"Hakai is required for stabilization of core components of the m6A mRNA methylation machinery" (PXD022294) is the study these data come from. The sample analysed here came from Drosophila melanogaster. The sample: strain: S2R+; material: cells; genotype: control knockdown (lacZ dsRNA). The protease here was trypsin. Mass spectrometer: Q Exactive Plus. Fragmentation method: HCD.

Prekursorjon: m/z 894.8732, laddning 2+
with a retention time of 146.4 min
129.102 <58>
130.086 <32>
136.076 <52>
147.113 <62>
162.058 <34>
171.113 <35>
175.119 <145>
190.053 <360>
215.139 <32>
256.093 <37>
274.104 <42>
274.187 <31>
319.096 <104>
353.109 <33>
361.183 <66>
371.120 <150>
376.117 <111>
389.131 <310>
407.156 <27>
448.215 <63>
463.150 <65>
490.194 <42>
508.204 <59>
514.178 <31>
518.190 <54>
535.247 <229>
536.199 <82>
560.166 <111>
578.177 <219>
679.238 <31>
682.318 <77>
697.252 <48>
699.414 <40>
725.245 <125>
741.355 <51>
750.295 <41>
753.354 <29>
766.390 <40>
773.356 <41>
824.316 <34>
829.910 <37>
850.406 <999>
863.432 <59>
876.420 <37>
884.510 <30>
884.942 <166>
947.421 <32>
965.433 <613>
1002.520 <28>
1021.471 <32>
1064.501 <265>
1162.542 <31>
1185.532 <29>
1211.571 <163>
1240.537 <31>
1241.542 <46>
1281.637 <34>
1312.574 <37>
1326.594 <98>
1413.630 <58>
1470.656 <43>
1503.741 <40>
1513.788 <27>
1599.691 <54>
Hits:
1. [Acetyl]-M[Oxidation]EGSDFVDPAFSSGER	0.99
Modified residues: acetylation on the N-terminus and oxidation on M1 | Matched intensity: 74% | Backbone bonds with an ion: 14 of 15 | Organism: Drosophila melanogaster
Ions assigned:
129.102 <58> (unknown)
130.086 <32> (unknown)
136.076 <52> (unknown)
147.113 <62> (unknown)
162.058 <34> (a1)
171.113 <35> (unknown)
175.119 <145> (y1)
190.053 <360> (b1)
215.139 <32> (unknown)
256.093 <37> (int(EGS-H2O))
274.104 <42> (int(EGS))
274.187 <31> (unknown)
319.096 <104> (b2)
353.109 <33> (unknown)
361.183 <66> (y3)
371.120 <150> (unknown)
376.117 <111> (b3)
389.131 <310> (int(EGSD))
407.156 <27> (int(GSDF))
448.215 <63> (y4)
463.150 <65> (b4)
490.194 <42> (unknown)
508.204 <59> (unknown)
514.178 <31> (b5-CH4SO)
518.190 <54> (unknown)
535.247 <229> (y5)
536.199 <82> (unknown)
560.166 <111> (b5-H2O)
578.177 <219> (b5)
679.238 <31> (unknown)
682.318 <77> (y6)
697.252 <48> (a6)
699.414 <40> (unknown)
725.245 <125> (b6)
741.355 <51> (unknown)
750.295 <41> (unknown)
753.354 <29> (y7)
766.390 <40> (unknown)
773.356 <41> (unknown)
824.316 <34> (b7)
829.910 <37> (unknown)
850.406 <999> (y8)
863.432 <59> (unknown)
876.420 <37> (unknown)
884.510 <30> (unknown)
884.942 <166> (unknown)
947.421 <32> (y9-H2O)
965.433 <613> (y9)
1002.520 <28> (unknown)
1021.471 <32> (unknown)
1064.501 <265> (y10)
1162.542 <31> (unknown)
1185.532 <29> (unknown)
1211.571 <163> (y11)
1240.537 <31> (unknown)
1241.542 <46> (unknown)
1281.637 <34> (unknown)
1312.574 <37> (unknown)
1326.594 <98> (y12)
1413.630 <58> (y13)
1470.656 <43> (y14)
1503.741 <40> (unknown)
1513.788 <27> (unknown)
1599.691 <54> (y15)